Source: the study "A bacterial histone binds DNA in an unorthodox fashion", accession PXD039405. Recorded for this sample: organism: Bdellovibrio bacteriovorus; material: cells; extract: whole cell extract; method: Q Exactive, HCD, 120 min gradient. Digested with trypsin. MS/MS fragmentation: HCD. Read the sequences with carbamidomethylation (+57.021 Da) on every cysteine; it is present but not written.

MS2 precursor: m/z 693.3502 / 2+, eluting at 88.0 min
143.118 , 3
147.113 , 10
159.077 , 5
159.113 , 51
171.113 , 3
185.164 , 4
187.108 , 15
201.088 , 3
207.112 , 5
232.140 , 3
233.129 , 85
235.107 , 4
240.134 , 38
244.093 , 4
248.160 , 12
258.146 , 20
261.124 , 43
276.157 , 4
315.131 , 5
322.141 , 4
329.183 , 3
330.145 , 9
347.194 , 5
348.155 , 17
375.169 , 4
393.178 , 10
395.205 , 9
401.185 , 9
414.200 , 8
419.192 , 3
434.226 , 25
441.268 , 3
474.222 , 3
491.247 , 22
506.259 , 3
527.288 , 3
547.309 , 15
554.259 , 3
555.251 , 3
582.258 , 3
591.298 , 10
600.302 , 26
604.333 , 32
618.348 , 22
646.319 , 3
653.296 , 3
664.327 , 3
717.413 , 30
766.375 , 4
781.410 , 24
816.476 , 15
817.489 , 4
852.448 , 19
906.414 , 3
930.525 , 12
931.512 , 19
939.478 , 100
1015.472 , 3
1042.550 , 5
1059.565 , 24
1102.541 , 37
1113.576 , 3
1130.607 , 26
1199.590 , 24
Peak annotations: 147.11 is y(1) +K; 276.16 is y(2) +E; 347.19 is y(3) +A; 434.23 is y(4) +S; 547.31 is y(5) +L; 618.35 is y(6) +A; 781.41 is y(7) +Y; 852.45 is y(8) +A; 939.48 is y(9) +S; 1102.54 is y(10) +Y; 1199.59 is y(11) +P; 600.30 is y(11)^2+; 187.11 is b(2) +SV; 258.15 is y(2)-H2O; 329.18 is y(3)-H2O; 591.30 is y(11)-H2O^2+; 159.11 is a(2); 159.08 is internal-SA; 201.09 is internal-AE; 207.11 is internal-AY-CO; 233.13 is internal-PY-CO; 235.11 is internal-AY; 261.12 is internal-PY; 322.14 is internal-YSA; 330.15 is internal-PYS-H2O; 348.16 is internal-PYS; 393.18 is internal-SAYA; 419.19 is internal-PYSA; 582.26 is internal-PYSAY; 653.30 is internal-PYSAYA
Assignment: SVPYSAYALSAEK, probability 99%
Mods: none | Monoisotopic mass: 1384.6874 Da | Share of listed intensity explained: 65% | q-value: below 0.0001